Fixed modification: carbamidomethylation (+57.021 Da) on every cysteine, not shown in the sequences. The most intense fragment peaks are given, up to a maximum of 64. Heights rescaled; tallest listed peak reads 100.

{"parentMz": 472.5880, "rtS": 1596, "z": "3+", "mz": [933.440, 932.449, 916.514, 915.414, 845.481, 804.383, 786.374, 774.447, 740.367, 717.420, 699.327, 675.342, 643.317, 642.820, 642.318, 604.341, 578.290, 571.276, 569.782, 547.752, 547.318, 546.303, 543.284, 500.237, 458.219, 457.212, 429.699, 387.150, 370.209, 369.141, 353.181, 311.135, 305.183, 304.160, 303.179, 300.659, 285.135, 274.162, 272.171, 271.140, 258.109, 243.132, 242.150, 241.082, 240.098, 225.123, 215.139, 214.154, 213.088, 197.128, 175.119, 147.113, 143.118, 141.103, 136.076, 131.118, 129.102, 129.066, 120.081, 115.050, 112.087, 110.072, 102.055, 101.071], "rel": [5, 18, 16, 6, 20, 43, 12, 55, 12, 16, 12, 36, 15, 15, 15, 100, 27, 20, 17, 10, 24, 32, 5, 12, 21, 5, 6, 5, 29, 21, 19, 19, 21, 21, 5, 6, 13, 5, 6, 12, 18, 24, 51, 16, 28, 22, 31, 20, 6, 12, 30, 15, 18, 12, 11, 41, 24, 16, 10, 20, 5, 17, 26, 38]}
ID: IEEQAAGIGK(gg)SAK
Confidence: confident, 99%
PTMs: a diglycine remnant of ubiquitin on K10; Elemental formula: C59H102N18O22; Mass error: +0.4 ppm; Matched intensity: 49%; Bond coverage: 9 of 12; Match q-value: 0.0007; Protein match: Vacuolar protein-sorting-associated protein 36 (Vps36, Q91XD6); Residues whose order the peaks leave open: I1-E2, E3-Q4, S11-A12
Fragment ions: immonium Q = 101.071, immonium E = 102.055, y1-H2O = 129.102, y1 = 147.113, a2 = 215.139, b2-H2O = 225.123, internal-AGI = 242.150, b2 = 243.132, internal-QAA = 271.140, y4++ = 274.162, y3 = 305.183, internal-EEQ-H2O = 369.141, internal-EEQ = 387.150, b4 = 500.237, y4 = 547.318, b5 = 571.276, y5 = 604.341, b6 = 642.318, y12-H2O++ = 642.820, y12-NH3++ = 643.317, b7 = 699.327, y6 = 717.420, y7 = 774.447, y8 = 845.481, y9 = 916.514

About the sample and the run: The sample was prepared from Mus musculus. The sample: material: macrophages; treatment: interleukin-4; extract: K-ε-GG ubiquitin remnant peptide enrichment. The digestion used trypsin. Spectra were recorded on Q Exactive using HCD fragmentation.